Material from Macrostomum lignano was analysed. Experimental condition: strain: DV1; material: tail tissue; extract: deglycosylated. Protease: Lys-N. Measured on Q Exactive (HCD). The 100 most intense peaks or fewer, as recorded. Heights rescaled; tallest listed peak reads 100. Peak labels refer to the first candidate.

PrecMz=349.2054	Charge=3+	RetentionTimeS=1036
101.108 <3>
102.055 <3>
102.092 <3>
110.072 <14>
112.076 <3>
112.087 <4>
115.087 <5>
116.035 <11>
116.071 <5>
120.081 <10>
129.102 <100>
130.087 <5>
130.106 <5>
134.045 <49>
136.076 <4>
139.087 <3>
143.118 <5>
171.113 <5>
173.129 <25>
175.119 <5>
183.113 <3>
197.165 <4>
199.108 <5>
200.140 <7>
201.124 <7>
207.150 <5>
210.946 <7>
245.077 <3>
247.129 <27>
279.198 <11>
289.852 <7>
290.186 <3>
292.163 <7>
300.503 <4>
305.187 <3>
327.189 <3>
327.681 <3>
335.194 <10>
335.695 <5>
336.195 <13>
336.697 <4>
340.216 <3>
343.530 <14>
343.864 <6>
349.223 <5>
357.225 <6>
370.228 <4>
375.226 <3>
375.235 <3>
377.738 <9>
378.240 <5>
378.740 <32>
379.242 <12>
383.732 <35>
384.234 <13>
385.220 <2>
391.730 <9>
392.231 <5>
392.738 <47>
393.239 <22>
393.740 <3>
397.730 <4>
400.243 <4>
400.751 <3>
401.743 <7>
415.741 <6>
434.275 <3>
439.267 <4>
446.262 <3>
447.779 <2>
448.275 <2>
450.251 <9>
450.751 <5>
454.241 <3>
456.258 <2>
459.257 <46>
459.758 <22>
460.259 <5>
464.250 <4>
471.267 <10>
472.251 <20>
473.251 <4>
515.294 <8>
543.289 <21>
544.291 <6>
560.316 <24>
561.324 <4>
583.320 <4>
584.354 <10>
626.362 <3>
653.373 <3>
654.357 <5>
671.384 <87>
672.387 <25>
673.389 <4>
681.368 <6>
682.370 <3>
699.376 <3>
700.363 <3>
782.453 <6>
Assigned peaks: 134.045 (y1), 247.129 (y2), 375.226 (y3), 446.262 (y4), 415.741 (y7(2+)), 459.257 (y8(2+)), 671.384 (b6), 336.195 (b6(2+)), 400.243 (b7(2+)), 116.035 (y1-H2O), 699.376 (y6-H2O), 700.363 (y6-NH3), 450.251 (y8-H2O(2+)), 199.108 (b2-NH3), 583.320 (b5-NH3), 292.163 (b5-NH3(2+)), 653.373 (b6-H2O), 654.357 (b6-NH3), 327.189 (b6-H2O(2+)), 327.681 (b6-NH3(2+)), 782.453 (b7-NH3), 391.730 (b7-NH3(2+)), 447.779 (b8-H2O(2+)), 448.275 (b8-NH3(2+)), 101.108 (a1), 343.530 (p-NH3(3+)), 357.225 (internal SLR), 385.220 (internal LRD), 456.258 (internal LRDA), 471.267 (internal RDAK), 472.251 (internal SLRD), 112.087 (immonium R-NH3), 336.697 (b6(2+) iso1), 343.864 (p-NH3(3+) iso1), 392.231 (b7-NH3(2+) iso1), 450.751 (y8-H2O(2+) iso1), 459.758 (y8(2+) iso1), 460.259 (y8(2+) iso2), 473.251 (internal SLRD iso1), 672.387 (b6 iso1), 673.389 (b6 iso2)
Rank 1: KSLRDAKLD [very high, 99%]
PTMs: none
Mass error: +1.5 ppm
Matched intensity: 44%
Bonds covered: 6 of 8
Precursor neutral mass: 1044.594 Da
Residues whose order the peaks leave open: L3-D5